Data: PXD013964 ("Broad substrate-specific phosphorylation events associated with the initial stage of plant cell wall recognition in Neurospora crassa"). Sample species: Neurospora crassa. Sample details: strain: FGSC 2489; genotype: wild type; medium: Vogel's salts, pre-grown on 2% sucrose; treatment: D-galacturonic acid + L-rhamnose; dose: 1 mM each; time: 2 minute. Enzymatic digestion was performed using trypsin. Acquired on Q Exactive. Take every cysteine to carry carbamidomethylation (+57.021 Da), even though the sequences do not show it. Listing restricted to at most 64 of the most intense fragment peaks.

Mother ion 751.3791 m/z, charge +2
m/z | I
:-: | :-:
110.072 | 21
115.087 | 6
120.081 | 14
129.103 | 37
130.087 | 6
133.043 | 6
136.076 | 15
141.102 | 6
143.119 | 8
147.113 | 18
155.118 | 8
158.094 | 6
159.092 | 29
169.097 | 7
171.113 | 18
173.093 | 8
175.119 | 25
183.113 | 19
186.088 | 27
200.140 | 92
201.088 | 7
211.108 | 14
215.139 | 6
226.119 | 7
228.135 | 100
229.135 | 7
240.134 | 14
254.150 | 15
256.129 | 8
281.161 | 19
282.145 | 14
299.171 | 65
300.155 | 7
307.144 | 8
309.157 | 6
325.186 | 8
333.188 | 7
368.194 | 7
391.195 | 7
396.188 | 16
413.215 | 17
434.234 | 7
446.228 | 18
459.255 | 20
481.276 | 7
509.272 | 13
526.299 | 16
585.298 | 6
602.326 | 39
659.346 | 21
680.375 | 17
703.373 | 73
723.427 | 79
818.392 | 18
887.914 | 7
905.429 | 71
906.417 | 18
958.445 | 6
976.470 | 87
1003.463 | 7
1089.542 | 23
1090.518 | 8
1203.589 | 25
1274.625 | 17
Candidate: NLANLASDTPATTGR (90%)
Elemental formula: C61H104N20O24
Explained intensity: 62%
Species: Neurospora crassa
Annotation:
b2 228.135
a2 200.140
y10 976.470
y7 703.373
y9 905.429
b3 299.171
y6 602.326
internal AN 186.088
y1 175.119
y12 1203.589
y11 1089.542
b3-H2O 281.161
y8 818.392
b4 413.215
y13 1274.625
b5 526.299
b4-NH3 396.188
b2-NH3 211.108
b3-NH3 282.145
b5-NH3 509.272
internal AT 173.093
y3 333.188
internal PA 169.097
y4 434.234
y10-H2O 958.445
y6-NH3 585.298
internal PA-CO 141.102
y1-NH3 158.094